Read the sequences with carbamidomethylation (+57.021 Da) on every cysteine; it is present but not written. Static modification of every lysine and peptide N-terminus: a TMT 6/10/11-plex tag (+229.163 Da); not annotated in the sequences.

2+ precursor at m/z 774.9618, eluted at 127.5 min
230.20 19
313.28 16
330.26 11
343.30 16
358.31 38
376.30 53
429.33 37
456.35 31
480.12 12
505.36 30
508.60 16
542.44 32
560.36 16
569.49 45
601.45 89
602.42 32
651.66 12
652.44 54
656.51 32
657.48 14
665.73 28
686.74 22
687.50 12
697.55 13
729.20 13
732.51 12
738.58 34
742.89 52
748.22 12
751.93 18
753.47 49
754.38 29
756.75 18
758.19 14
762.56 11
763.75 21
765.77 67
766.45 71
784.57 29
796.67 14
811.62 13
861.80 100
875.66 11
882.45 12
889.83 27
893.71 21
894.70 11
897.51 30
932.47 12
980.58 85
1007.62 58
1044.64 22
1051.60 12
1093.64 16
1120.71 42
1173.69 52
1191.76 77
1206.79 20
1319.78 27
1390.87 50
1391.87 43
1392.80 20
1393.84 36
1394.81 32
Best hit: QALNQLFEK (prob. 99%)
Mods: only the fixed ones | Precursor mass error: +0.9 ppm | Explained intensity: 37% | Bonds covered: 8 of 8 | Residues the ladder does not order: none
Fragment annotation: 376.30 y1+ | 505.36 y2+ | 652.44 y3+ | 893.71 y5+ | 1007.62 y6+ | 1120.71 y7+ | 1191.76 y8+ | 358.31 b1+ | 429.33 b2+ | 542.44 b3+ | 656.51 b4+ | 784.57 b5+ | 897.51 b6+ | 1044.64 b7+ | 1173.69 b8+ | 875.66 y5-H2O+ | 330.26 a1+ | 765.77 p-H2O++ | 657.48 b4+ isotope | 894.70 y5+ isotope

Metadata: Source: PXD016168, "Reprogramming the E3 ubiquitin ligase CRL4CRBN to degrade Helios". The sample was prepared from Homo sapiens. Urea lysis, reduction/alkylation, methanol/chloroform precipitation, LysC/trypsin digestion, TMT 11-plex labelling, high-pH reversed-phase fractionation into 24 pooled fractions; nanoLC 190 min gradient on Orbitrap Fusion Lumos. Sample details: run type: fraction series; strain: Jurkat; material: cells; health: T-cell acute lymphoblastic leukemia cell line; time: 4 hours; tmt channels: vehicle (DMSO) x3, ALV1 1 µM, ALV2 1 µM; fraction: 10. Protease: trypsin. Setup: Orbitrap Fusion Lumos, CID. Fragment tolerance: 0.5 m/z.